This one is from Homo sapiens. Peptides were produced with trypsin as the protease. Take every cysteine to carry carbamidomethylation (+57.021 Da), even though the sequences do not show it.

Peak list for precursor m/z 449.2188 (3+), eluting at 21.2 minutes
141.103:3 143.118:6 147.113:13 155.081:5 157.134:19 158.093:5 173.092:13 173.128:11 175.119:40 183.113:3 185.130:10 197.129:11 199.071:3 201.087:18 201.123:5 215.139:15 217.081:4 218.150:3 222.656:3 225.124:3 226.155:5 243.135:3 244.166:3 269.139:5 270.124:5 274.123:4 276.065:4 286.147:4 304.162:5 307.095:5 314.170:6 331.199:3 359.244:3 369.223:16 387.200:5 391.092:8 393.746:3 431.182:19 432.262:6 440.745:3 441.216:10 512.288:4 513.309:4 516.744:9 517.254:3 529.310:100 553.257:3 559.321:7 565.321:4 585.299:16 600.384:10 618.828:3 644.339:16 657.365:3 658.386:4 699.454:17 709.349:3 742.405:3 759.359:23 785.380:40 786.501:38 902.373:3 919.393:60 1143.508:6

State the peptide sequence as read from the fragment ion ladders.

Precursor m/z 449.2188 at 3+ works out to 1344.635 Da neutral mass.

Start at 19.018 (water plus a proton) and follow the y series from the C-terminus:
y1 175.119: +156.101 = R
y2 304.162: +129.043 = E
y3 432.262: +128.100 = K
y4 529.310: +97.048 = P
y5 644.339: +115.029 = D
y6 759.359: +115.020 = D
y7 919.393: +160.034 = C(+57.02)
Interval from the last y ion to the full peptide (MH+): 426.25 = a gap, left open

b ions, from the N-terminus, starting at a proton (1.007):
b2 185.130: +184.123 = perhaps A + L/I (order unknown)
b3 314.170: +129.040 = E

Between the cleavages of b 314.170 and y 919.393, by the precursor mass: 113.09 = L/I

What the steps support is <gap 184.123>ELCDDPKER; they leave the rest open. Read L as L or I.

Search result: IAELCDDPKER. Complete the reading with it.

The gap of 184.123 is IA, calculated 184.121.
Total: 1344.634 Da calculated, 1344.635 Da from the precursor.

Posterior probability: 99%
Fragment assignments:
157.134,a2
158.093,y1-NH3
173.092,internal AE-CO
175.119,y1
185.130,b2
201.087,internal AE
215.139,internal EL-CO
225.124,internal EL-H2O
226.155,internal PK
243.135,internal EL
274.123,internal LC
276.065,internal CD
286.147,y2-H2O
304.162,y2
314.170,b3
391.092,internal CDD
432.262,y3
512.288,y4-NH3
516.744,y8++
529.310,y4
644.339,y5
759.359,y6
902.373,y7-NH3
919.393,y7
1143.508,y9-H2O